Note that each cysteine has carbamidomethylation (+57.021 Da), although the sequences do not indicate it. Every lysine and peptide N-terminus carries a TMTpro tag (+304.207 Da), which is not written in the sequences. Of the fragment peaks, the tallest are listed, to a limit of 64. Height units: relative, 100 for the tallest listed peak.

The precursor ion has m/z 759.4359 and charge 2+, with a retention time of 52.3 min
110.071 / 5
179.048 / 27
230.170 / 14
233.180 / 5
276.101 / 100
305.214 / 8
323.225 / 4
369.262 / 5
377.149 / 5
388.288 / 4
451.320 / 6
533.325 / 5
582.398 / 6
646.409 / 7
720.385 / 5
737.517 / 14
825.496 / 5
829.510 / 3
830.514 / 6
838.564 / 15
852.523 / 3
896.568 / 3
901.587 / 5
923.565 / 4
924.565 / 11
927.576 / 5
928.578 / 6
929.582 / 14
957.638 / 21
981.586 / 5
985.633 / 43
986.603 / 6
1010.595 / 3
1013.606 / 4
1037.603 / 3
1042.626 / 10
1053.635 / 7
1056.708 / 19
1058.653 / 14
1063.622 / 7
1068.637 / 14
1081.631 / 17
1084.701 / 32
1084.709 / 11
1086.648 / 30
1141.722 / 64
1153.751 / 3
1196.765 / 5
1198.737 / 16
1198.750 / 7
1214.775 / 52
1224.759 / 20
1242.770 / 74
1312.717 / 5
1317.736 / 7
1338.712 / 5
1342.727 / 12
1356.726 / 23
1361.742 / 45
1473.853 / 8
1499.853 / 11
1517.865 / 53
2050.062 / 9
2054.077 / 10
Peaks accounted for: 179.048 (y1 +C) | 276.101 (y2 +P) | 377.149 (y3 +T) | 737.517 (b1 +K) | 838.564 (b2 +T) | 985.633 (b3 +F) | 1084.701 (b4 +V) | 1141.722 (b5 +G) | 1242.770 (b6 +T) | 1224.759 (b6-H2O) | 957.638 (a3) | 1056.708 (a4) | 1214.775 (a6) | 1517.865 (precursor) | 305.214 (whole tag)
Possible peptides:
* KTFVGTPC: confident
Modified residues: only the fixed ones
Calculated monoisotopic mass: 1516.8569 Da
Precursor mass error: +0.2 ppm
Cleavages seen: 7 of 7
Cleavage: one end was not made by the enzyme
Residues the ladder does not order: none

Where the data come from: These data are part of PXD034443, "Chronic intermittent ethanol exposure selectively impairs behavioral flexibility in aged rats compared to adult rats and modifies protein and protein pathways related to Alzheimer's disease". The material is from Rattus norvegicus. Conditions of this sample: material: hippocampus; time: young adult (8 weeks old at start); tmt mix: ethanol gavage and water gavage rats; fraction: 15. The protease here was trypsin. Instrument for these spectra: Q Exactive HF.